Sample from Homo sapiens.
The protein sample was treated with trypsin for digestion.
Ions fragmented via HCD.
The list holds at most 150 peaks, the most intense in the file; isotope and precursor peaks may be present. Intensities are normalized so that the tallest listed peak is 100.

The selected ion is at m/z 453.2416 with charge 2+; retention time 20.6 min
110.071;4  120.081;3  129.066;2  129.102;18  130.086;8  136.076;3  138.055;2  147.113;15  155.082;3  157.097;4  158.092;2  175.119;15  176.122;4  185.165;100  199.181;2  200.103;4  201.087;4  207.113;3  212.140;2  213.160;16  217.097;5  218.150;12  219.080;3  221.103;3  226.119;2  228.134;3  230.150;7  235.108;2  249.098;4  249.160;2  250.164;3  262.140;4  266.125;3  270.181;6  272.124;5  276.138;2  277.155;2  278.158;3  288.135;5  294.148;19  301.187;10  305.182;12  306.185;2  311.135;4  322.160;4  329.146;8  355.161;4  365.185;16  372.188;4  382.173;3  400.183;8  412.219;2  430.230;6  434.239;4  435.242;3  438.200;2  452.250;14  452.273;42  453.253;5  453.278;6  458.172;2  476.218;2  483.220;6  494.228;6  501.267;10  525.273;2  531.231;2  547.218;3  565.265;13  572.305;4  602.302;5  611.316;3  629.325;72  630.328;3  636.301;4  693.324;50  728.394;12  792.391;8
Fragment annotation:
147.113 → y1
294.148 → y2
365.185 → y3
494.228 → y4
565.265 → y5
636.301 → y6
693.324 → y7
792.391 → y8
213.160 → b2
270.181 → b3
129.102 → y1-H2O
130.086 → y1-NH3
230.150 → y2-CH4SO
276.138 → y2-H2O
301.187 → y3-CH4SO
430.230 → y4-CH4SO
476.218 → y4-H2O
501.267 → y5-CH4SO
572.305 → y6-CH4SO
629.325 → y7-CH4SO
728.394 → y8-CH4SO
185.165 → a2
129.066 → int. GA
157.097 → int. VG
200.103 → int. GAA
201.087 → int. AE
219.080 → int. AM[Oxidation]
228.134 → int. VGA
272.124 → int. AAE
329.146 → int. GAAE
630.328 → y7-CH4SO 13C
Ranked matches:
1. LVGAAEAM[Oxidation]K, firm
PTMs: oxidation on M8
Calculated monoisotopic mass: 904.4688 Da
Error: -0.2 ppm
Share of listed intensity explained: 65%
From protein: RNA exonuclease 5 (REXO5, Q96IC2)
Protein positions: 25-33
Taxon: Homo sapiens
Order not fixed by the main ion series: none